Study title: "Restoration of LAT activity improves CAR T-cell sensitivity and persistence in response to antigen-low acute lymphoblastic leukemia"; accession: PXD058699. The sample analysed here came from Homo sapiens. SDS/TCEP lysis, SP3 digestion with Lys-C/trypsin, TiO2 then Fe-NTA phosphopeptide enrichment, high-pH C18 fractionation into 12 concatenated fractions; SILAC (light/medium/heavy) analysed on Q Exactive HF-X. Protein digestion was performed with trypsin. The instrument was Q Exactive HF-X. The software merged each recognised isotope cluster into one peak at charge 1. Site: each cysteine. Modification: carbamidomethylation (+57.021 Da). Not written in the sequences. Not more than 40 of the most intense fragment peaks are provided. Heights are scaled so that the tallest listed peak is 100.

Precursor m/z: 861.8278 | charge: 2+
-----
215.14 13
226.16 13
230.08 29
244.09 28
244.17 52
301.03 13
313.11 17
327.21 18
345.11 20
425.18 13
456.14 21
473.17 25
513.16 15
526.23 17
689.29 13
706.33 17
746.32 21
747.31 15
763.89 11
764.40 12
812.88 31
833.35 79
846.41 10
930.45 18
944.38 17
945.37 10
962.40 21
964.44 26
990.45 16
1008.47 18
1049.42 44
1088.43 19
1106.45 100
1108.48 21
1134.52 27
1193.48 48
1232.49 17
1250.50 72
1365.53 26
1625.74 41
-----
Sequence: GADNDGSGSESGYTT(+79.97)PK
Est. probability: 50%
Other candidates: GADNDGSGSESGY(+79.97)TTPK [45%]
These differ only in where the modification sits.
Protein match: FMR1-interacting protein NUFIP2 (NUFIP2, Q7Z417)
Residues: 206-222
Labelled peaks (first sequence): {"y_2-H2O": 226.16, "int DN": 230.08, "b_3": 244.09, "y_2": 244.17, "y_3-H3PO4": 327.21, "int DND": 345.11, "y_3": 425.18, "b_5-NH3": 456.14, "b_5": 473.17, "b_6-NH3": 513.16, "y_4": 526.23, "y_5": 689.29, "y_6": 746.32, "y_7": 833.35, "y_8-H2O": 944.38, "y_8": 962.40, "y_10-H3PO4": 1008.47, "y_9": 1049.42, "y_10-H2O": 1088.43, "y_10": 1106.45, "y_11": 1193.48, "y_12-H2O": 1232.49, "y_12": 1250.50, "y_13": 1365.53}